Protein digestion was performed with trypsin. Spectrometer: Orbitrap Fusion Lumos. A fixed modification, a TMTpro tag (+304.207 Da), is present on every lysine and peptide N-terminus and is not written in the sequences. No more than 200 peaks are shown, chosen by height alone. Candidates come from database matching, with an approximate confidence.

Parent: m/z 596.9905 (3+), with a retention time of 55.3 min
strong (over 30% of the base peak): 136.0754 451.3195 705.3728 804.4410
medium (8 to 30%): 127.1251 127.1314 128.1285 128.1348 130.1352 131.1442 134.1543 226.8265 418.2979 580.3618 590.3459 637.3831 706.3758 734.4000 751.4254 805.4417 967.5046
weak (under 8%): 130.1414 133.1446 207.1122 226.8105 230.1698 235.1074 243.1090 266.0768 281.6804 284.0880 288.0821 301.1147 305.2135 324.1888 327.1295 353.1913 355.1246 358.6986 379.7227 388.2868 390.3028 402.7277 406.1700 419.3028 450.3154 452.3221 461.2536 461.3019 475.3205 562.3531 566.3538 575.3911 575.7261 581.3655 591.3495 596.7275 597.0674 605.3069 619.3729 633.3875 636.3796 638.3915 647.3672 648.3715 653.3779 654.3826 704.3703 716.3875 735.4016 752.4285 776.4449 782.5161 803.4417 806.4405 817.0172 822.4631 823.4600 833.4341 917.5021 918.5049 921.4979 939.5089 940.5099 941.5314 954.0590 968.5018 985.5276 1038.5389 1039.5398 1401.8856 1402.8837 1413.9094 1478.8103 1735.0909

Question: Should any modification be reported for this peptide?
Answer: No modification to report.

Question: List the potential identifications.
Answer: IGDDVYANGEK
Certainty: 99%

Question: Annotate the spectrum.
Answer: 451.3195: y1 +K; 580.3618: y2 +E; 637.3831: y3 +G; 751.4254: y4 +N; 822.4631: y5 +A; 985.5276: y6 +Y; 418.2979: b1 +I; 475.3205: b2 +G; 590.3459: b3 +D; 705.3728: b4 +D; 804.4410: b5 +V; 967.5046: b6 +Y; 1038.5389: b7 +A; 281.6804: y2-H2O²⁺; 619.3729: y3-H2O; 734.4000: y4-NH3; 402.7277: y5-H2O²⁺; 390.3028: a1; 562.3531: a3; 776.4449: a5; 939.5089: a6; 207.1122: int(YA-CO); 235.1074: int(YA); 243.1090: int(ANG); 288.0821: int(GDD); 301.1147: int(NGE); 406.1700: int(YANG); 136.0754: Imm-Y; 305.2135: cleaved tag; 127.1251: reporter; 127.1314: reporter; 128.1285: reporter; 128.1348: reporter; 130.1352: reporter; 130.1414: reporter; 131.1442: reporter; 133.1446: reporter; 134.1543: reporter; 419.3028: b1 iso1; 452.3221: y1 iso1; 581.3655: y2 iso1; 591.3495: b3 iso1; 638.3915: y3 iso1; 706.3758: b4 iso1; 735.4016: y4-NH3 iso1; 752.4285: y4 iso1; 805.4417: b5 iso1; 806.4405: b5 iso2; 823.4600: y5 iso1; 940.5099: a6 iso1; 968.5018: b6 iso1; 1039.5398: b7 iso1